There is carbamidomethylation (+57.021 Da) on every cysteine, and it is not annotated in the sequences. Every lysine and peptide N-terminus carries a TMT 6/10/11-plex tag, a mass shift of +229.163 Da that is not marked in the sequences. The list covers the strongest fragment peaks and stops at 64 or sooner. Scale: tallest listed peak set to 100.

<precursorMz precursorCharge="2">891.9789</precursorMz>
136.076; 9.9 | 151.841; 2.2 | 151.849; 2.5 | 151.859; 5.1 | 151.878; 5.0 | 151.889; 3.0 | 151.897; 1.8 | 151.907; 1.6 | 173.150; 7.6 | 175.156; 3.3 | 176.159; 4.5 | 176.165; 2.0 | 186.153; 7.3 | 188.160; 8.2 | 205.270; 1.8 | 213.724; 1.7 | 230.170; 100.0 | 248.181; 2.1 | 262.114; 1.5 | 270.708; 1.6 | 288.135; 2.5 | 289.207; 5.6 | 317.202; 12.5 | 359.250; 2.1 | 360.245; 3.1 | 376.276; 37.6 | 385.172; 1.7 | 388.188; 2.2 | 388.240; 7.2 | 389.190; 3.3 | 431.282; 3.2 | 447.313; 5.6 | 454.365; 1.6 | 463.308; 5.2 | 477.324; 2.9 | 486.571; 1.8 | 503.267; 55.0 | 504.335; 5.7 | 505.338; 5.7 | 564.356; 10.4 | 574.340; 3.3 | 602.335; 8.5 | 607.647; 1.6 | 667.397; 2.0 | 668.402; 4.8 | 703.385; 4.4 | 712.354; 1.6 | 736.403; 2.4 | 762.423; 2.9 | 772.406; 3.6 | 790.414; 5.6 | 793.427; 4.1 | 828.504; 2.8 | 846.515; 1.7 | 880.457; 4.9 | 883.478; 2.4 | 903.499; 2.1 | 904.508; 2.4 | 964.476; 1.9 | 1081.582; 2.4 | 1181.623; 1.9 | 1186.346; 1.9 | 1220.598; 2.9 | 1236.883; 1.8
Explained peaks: 376.28 = y1, 463.31 = y2, 564.36 = y3, 736.40 = y5, 793.43 = y6, 880.46 = y7, 1181.62 = y10, 317.20 = b1, 388.24 = b2, 503.27 = b3, 602.34 = b4, 703.39 = b5, 790.41 = b6, 903.50 = b7, 359.25 = y1-17, 772.41 = b6-18, 289.21 = a1, 360.25 = a2, 574.34 = a4, 762.42 = a6, 230.17 = intact tag, 904.51 = b7 13C
Interpretation: SADVTSLSGGDTSK (0.99)
Modified residues: only the fixed ones
Error: +1.1 ppm
Matched intensity: 68%
Bond coverage: 12 of 13
Precursor neutral mass: 1781.943 Da
Order taken from the database: G10-D11

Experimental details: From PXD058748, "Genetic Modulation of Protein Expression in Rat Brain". Taxon: Rattus norvegicus. The sample: material: whole brain. Proteolytic enzyme: trypsin. Instrument: Orbitrap Fusion; fragmentation: HCD.